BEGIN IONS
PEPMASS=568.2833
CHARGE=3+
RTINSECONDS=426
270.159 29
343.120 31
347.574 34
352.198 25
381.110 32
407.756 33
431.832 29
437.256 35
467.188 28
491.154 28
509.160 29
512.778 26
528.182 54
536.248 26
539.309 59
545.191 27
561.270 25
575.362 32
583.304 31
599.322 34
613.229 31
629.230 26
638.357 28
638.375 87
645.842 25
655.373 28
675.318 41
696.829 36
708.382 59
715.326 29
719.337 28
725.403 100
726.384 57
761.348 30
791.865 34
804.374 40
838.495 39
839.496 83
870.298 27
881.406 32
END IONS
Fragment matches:
mz,ion
539.309,y4
270.159,y4++
638.375,y5
725.403,y6
838.495,y7
708.382,y6-NH3
437.256,ISVH internal
Proposed sequence: SGIGM[Oxidation]DNSSISVHNIR (90%)
Mods: oxidation on M5; Theoretical neutral mass: 1701.8104 Da; Bonds covered: 4 of 15; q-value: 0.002; Organism: Plasmodium berghei; Measured neutral mass: 1701.828 Da

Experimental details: Digest: trypsin.